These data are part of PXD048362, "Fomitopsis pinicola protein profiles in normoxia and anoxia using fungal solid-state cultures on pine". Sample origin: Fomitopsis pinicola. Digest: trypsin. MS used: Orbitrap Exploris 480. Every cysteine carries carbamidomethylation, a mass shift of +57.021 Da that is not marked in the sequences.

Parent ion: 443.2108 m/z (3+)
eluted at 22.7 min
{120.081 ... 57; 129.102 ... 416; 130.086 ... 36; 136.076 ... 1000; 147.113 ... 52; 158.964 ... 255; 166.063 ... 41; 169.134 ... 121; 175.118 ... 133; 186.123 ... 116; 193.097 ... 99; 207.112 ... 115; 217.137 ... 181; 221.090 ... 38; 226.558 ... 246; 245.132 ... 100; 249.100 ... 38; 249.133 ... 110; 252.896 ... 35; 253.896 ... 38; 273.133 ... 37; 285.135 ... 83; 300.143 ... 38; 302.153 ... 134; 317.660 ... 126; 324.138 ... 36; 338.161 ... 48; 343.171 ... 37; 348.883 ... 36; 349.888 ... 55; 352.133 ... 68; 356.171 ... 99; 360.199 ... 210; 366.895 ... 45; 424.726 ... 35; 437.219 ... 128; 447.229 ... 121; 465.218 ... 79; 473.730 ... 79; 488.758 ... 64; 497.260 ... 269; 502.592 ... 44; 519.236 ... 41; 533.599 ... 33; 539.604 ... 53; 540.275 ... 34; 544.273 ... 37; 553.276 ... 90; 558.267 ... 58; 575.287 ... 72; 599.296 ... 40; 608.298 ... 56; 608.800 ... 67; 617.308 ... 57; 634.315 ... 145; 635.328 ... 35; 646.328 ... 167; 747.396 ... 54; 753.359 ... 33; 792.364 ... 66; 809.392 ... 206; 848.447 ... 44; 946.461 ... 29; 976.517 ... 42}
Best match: YAFHYAQSQGR (prob. 0.99)
Monoisotopic mass: 1326.6105 Da
Precursor mass error: +0.0 ppm
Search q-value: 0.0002
Order not fixed by the main ion series: Y1-F3, Q9-G10
Peak identities:
y_1 +R 175.118
y_3 +QG 360.199
y_4 +S 447.229
y_5 +Q 575.287
y_6 +A 646.328
y_7 +Y 809.392
y_8 +H 946.461
y_8(2+) 473.730
b_4 519.236
y_3-17 343.171
y_5-17 558.267
y_7-17 792.364
y_8-17(2+) 465.218
a_2 207.112
internal-AFH 356.171
immonium F 120.081
immonium Y 136.076